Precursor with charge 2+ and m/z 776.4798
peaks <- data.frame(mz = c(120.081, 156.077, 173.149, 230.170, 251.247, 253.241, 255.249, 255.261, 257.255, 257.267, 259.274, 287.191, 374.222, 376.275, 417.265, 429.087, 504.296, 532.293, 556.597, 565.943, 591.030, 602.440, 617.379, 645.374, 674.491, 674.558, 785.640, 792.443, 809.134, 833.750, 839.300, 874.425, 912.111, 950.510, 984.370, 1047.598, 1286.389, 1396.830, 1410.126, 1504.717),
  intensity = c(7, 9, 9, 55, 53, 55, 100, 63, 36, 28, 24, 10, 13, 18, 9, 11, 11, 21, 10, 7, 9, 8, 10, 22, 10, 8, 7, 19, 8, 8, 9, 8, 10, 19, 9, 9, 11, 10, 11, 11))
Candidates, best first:
- [TMT6plex]-GSASLFSALLK[TMT6plex] [confident, 99%]
Molecular formula: C66[13C]8H124N14[15N]2O19
Monoisotopic mass: 1550.9438 Da
Share of listed intensity explained: 29%
Bonds covered: 7 of 10
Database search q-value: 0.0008
Neutral mass: 1550.945 Da
Residues whose order the peaks leave open: A3-S4, S7-A8
Fragment ions: Imm-F at 120.081; tag ion at 230.170; b1 at 287.191; b2 at 374.222; y1 at 376.275; a3 at 417.265; a4 at 504.296; b4 at 532.293; y3 at 602.440; a5 at 617.379; b5 at 645.374; b6 at 792.443; b8 at 950.510

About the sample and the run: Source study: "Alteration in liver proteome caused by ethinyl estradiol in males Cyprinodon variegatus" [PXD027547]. Organism(s): Cyprinodon variegatus. The sample: run type: fraction series; material: liver; sex: male; TMT mix: 5 ethinyl estradiol 100 ng/L pools and 5 solvent control (DMSO) pools; time: 7 days exposure. Protease for the digest: trypsin. Instrument for these spectra: LTQ Orbitrap Elite.